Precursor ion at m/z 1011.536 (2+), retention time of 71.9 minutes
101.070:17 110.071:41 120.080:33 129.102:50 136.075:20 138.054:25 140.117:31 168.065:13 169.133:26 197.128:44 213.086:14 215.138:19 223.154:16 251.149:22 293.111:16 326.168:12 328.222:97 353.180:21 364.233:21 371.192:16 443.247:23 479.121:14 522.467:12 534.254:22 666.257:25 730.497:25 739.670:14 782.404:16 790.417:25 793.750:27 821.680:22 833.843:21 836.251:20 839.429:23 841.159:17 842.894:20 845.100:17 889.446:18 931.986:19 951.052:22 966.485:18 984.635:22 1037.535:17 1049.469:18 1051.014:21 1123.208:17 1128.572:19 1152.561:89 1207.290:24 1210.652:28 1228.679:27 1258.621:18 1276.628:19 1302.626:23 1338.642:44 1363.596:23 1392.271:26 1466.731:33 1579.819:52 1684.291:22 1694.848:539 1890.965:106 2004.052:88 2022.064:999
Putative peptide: ELQYFISRDWKLDPVL
Match probability: 99%
Modifications: none | Calculated monoisotopic mass: 2021.0622 Da | Matched intensity: 68% | Protein's organism: Bos taurus | Measured neutral mass: 2021.057 Da | Residues whose order the peaks leave open: E1-Q3, F5-R8, P14-V15
Explained peaks: 101.070 = Imm-Q; 120.080 = Imm-F; 136.075 = Imm-Y; 215.138 = a2+; 326.168 = internal-LDP; 328.222 = y3+; 353.180 = b3-H2O+; 371.192 = b3+; 443.247 = y4+; 534.254 = b4+; 790.417 = b12++; 1037.535 = b8+; 1152.561 = b9+; 1210.652 = y10-H2O+; 1338.642 = b10+; 1466.731 = b11+; 1579.819 = b12+; 1694.848 = b13+; 1890.965 = b15+; 2022.064 = p+

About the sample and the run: The origin of the sample is Bos taurus. The peptides were not produced by a protease digestion step.